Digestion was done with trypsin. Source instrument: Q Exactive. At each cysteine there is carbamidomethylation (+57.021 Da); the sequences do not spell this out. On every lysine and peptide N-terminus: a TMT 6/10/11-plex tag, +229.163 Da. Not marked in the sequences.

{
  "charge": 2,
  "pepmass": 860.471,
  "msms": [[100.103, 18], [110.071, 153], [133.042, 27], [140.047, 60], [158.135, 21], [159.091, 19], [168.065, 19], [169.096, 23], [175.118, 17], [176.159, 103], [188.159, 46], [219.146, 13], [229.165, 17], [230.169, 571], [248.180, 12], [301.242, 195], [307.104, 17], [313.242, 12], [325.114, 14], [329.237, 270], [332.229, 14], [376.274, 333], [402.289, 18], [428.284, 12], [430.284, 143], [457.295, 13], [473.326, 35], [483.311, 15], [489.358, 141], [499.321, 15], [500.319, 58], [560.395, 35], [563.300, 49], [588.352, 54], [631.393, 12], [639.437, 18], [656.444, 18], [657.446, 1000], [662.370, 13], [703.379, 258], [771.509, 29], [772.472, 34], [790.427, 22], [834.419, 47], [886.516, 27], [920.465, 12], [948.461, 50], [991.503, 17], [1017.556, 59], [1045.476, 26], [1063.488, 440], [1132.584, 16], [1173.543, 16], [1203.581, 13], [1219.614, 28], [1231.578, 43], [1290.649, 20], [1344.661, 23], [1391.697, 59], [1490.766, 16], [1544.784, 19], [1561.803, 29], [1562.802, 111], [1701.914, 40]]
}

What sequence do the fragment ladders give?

With m/z 860.471 and charge 2+, the precursor has a neutral mass of 1718.927 Da.

With water plus a proton (19.018) as the starting point, the y ladder from the C-terminus reads:
y1 376.274: +357.256 = K(+229.16)
y2 489.358: +113.084 = L/I
y3 560.395: +71.037 = A
y4 657.446: +97.051 = P
y5 772.472: +115.026 = D
y6 886.516: +114.044 = N
y7 1017.556: +131.040 = M
y8 1132.584: +115.028 = D
y9 1219.614: +87.030 = S
y10 1290.649: +71.035 = A
y11 1391.697: +101.048 = T
Last y ion to MH+: 328.24 = V with the terminal +229.16

Starting from a proton (1.007), the b series reads from the N-terminus:
b1 329.237: +328.230 = V with the terminal +229.16
b2 430.284: +101.047 = T
b4 588.352: +158.068 = a gap (could be A + S, or G + T, in either order)
b5 703.379: +115.027 = D
b6 834.419: +131.040 = M
b7 948.461: +114.042 = N
b8 1063.488: +115.027 = D
b10 1231.578: +168.090 = a gap (could be A + P, in either order)
b11 1344.661: +113.083 = L/I
MH+ - H2O - last b ion: 357.26 = K(+229.16)

So the match is VTASDMNDPALK, and its mass works out to 1718.928 Da. These steps cannot tell L from I.

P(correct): 0.99
Labelled peaks: 657.446 y4 | 230.169 cleaved tag | 1063.488 b8 | 376.274 y1 | 329.237 b1 | 703.379 b5 | 301.242 a1 | 430.284 b2 | 489.358 y2 | 1391.697 y11 | 1017.556 y7 | 588.352 b4 | 948.461 b7 | 834.419 b6 | 1231.578 b10 | 473.326 a3 | 560.395 y3 | 772.472 y5 | 1219.614 y9 | 886.516 y6 | 1045.476 b8-18 | 1344.661 b11 | 169.096 int PA | 1290.649 y10 | 639.437 y4-18 | 402.289 a2 | 1132.584 y8 | 483.311 b3-18 | 1203.581 a10 | 920.465 a7